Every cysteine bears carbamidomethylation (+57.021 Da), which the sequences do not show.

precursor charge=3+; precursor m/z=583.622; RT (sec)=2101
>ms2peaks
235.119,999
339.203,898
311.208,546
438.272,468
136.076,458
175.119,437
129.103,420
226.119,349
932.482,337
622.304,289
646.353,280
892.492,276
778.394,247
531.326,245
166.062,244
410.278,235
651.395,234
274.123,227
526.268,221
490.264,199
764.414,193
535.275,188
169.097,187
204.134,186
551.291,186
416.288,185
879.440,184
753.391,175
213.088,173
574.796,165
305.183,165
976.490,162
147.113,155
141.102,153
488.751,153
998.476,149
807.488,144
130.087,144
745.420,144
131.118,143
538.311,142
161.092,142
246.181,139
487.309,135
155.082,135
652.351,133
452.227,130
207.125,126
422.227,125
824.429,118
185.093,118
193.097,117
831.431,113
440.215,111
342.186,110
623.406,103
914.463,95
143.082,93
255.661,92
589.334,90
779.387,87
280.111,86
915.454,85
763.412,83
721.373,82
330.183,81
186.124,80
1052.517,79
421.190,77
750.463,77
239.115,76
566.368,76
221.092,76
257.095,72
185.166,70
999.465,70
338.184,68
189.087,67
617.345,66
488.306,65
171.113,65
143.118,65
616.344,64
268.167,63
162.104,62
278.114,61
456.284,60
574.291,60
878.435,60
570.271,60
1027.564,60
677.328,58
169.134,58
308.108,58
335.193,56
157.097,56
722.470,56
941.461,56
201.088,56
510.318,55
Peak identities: 175.119 y1 +R | 338.184 y2 +Y | 452.227 y3 +N | 551.291 y4 +V | 753.391 y6 +TT | 824.429 y7 +A | 189.087 b2 +TS | 161.092 a2 | 136.076 Imm-Y
Top candidate: TSPAPGIGDEATTVNYR (prob. 0.90)
Modified residues: none | Elemental formula: C74H117N21O28 | Calculated monoisotopic mass: 1747.8377 Da | Measured neutral mass: 1747.844 Da
Looks chimeric with: GRQPVLVGYGVAESSTK, 3+, precursor 583.32. Ions: 147.113 y1 | 335.193 y3 | 422.227 y4 | 538.311 b5 | 622.304 y6 | 651.395 b6 | 721.373 y7 | 750.463 b7 | 778.394 y8 | 807.488 b8 | 941.461 y9 | 998.476 y10

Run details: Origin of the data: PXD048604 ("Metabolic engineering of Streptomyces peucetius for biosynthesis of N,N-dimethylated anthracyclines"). The sample originates from Streptomyces peucetius subsp. caesius. The proteins were cleaved with trypsin. Data were collected with HCD fragmentation on Q Exactive HF.